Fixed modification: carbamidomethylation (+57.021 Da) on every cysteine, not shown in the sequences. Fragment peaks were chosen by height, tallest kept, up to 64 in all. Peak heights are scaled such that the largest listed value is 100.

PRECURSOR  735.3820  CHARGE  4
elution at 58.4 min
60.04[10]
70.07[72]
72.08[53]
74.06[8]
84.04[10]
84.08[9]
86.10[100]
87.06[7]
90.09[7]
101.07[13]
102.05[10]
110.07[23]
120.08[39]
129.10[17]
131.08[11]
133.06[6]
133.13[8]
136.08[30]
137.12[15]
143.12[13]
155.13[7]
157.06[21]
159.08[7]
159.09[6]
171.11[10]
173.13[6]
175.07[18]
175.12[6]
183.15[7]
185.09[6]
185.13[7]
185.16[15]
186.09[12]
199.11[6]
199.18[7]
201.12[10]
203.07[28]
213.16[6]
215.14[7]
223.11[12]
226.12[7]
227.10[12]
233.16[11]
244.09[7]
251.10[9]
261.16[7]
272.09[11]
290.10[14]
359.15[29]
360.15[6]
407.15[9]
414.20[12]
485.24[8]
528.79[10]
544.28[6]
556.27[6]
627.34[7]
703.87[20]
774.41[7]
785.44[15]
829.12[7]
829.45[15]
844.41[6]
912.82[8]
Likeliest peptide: SDSYMGLDQIKPLKLEVHEAKPVPEN isolated at M+1 0.60
Fragment assignments: y1 (133.06); y3 (359.15); y21^3 (785.44); y22^3 (829.12); b2 (203.07); b3 (290.10); y2-H2O (244.09); b3-H2O (272.09); a1 (60.04); a2 (175.07); internal-GL-CO (143.12); internal-GL (171.11); internal-PE-CO (199.11); internal-SY-CO (223.11); internal-PE (227.10); internal-SY (251.10); internal-GLDQ (414.20); imm(P) (70.07); imm(V) (72.08); imm(E-H2O) (84.04); imm(K-NH3) (84.08); imm(L/I) (86.10); imm(N) (87.06); imm(Q) (101.07); imm(E) (102.05); imm(H) (110.07); imm(Y) (136.08); y22^3 M+1 (829.45)

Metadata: The sample was prepared from Homo sapiens. Sample conditions: strain: U2OS; material: cells; method: SILAC labelling, Q Exactive. Frag. method: HCD.